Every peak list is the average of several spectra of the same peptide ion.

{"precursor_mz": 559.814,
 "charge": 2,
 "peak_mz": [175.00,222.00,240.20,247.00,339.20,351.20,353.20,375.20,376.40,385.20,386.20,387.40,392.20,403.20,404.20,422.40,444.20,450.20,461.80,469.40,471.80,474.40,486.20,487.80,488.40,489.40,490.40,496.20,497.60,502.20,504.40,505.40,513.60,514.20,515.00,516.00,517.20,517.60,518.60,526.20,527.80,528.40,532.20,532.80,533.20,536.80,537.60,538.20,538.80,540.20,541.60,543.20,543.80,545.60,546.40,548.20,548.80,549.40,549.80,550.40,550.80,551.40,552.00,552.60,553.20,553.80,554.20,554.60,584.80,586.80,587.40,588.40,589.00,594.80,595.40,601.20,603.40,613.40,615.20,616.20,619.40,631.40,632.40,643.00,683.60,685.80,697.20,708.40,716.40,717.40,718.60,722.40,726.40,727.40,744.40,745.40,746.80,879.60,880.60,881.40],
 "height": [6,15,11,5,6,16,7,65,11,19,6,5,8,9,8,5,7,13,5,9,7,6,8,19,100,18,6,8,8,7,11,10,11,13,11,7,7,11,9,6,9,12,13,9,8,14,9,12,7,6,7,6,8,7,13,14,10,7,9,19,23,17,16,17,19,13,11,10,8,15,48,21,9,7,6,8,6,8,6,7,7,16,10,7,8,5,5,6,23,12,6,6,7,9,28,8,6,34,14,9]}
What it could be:
- Q[-17.0265]KYEVISLR - 0.99
Mods: cyclisation to pyroglutamate on Q1; Formula: C51H83N13O15; Matched intensity: 41%; Bond coverage: 5 of 8; Order taken from the database: Q1-K2, S7-R9
Labelled peaks:
b2	240.20
y3 or a3	375.20
b3-18	385.20
b3	403.20
y4	488.40
y4+i	489.40
b4-18	514.20
b4	532.20
prec-18^2	550.80
y5	587.40
y5+i	588.40
b5-18	613.40
b5	631.40
y6	716.40
y6+i	717.40
b6-18	726.40
b6-17	727.40
b6	744.40
b6+i	745.40
y7	879.60
y7+i	880.60

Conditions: Source organism: Danio rerio. The data were collected using CID fragmentation. Expect fragment mass errors of up to 0.5 m/z.